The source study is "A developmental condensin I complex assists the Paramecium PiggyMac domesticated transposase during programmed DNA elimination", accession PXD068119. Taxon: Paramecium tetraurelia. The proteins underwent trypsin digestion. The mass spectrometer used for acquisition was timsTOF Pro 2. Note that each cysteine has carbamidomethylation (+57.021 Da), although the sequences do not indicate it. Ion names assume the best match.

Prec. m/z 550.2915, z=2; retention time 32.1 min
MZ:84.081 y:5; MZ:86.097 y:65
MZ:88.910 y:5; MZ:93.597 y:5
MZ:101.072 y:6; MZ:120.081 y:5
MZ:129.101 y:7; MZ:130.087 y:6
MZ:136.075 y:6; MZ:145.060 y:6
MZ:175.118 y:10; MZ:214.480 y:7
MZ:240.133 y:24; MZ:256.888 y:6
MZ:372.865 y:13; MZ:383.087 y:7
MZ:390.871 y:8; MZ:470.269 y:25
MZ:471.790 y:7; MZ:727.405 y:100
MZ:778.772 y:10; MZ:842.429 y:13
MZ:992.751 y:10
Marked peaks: 175.12: y1+ | 727.41: y6+ | 842.43: y7+ | 145.06: b2+ | 240.13: b3-H2O+ | 86.10: imm(L/I) | 101.07: imm(Q)
Putative IDs:
- GSLDPQVVER	high, 90%
Intensity explained: 63%
Protein's organism: Paramecium tetraurelia
Measured neutral mass: 1098.568 Da
Residues whose order the peaks leave open: G1-S2, P5-E9